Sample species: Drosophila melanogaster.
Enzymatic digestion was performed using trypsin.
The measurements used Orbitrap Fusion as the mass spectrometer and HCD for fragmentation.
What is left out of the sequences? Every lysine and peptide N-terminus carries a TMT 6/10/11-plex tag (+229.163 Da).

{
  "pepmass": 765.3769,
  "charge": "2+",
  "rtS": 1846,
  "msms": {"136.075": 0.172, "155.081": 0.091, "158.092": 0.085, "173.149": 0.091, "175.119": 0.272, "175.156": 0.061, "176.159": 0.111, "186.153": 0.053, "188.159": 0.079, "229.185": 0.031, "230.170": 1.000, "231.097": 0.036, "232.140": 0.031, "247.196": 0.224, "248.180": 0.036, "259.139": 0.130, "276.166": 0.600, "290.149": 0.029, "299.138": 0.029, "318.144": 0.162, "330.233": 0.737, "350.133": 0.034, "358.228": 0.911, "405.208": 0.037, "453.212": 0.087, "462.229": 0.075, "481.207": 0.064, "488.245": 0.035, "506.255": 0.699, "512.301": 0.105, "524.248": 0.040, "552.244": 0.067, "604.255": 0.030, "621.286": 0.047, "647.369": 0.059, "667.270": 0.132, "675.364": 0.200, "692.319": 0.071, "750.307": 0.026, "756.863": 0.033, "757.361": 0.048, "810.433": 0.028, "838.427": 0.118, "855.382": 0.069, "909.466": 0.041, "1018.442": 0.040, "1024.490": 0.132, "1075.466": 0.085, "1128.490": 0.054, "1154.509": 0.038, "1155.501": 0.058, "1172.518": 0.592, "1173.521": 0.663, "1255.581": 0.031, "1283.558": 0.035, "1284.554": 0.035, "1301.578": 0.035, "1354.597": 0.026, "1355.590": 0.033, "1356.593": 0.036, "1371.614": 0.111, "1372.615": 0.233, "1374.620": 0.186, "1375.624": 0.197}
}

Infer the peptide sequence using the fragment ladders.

For the precursor at m/z 765.3769 in charge state 2+, the neutral mass is 1528.739 Da.

y fragments, read from the C-terminus, starting with one water and one proton (19.018):
y1 175.119: +156.101 = R
y2 276.166: +101.047 = T
y3 405.208: +129.042 = E
y4 506.255: +101.047 = T
y5 621.286: +115.031 = D
y6 692.319: +71.033 = A
y7 855.382: +163.063 = Y
y8 1018.442: +163.060 = Y
y9 1075.466: +57.024 = G
y10 1172.518: +97.052 = P
The last y ion falls 357.23 short of MH+, which corresponds to Q with the terminal +229.16

b ladder (N-terminus first), start = proton (1.007):
b1 358.228: +357.221 = Q with the terminal +229.16
b3 512.301: +154.073 = a gap that fits G + P (order open)
b4 675.364: +163.063 = Y
b5 838.427: +163.063 = Y
b6 909.466: +71.039 = A
b7 1024.490: +115.024 = D

QPGYYADTETR, calculated mass 1528.736 Da, is the peptide that was matched.

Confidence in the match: very strong
Peak identities:
230.170: cleaved tag
358.228: b1
330.233: a1
506.255: y4
1173.521: y10 M+1
276.166: y2
1172.518: y10
175.119: y1
675.364: b4
136.075: imm(Y)
318.144: internal PGY
1024.490: b7
667.270: internal PGYYAD
259.139: y2-NH3
838.427: b5
512.301: b3
155.081: internal PG
158.092: y1-NH3
1075.466: y9
692.319: y6
855.382: y7
552.244: internal PGYYA
481.207: internal PGYY
647.369: a4
1155.501: y10-NH3
757.361: p-NH3²⁺ M+1
621.286: y5
909.466: b6
1018.442: y8
1154.509: y10-H2O
405.208: y3
231.097: internal TE
488.245: y4-H2O
350.133: internal YAD
756.863: p-NH3²⁺
604.255: y5-NH3
810.433: a5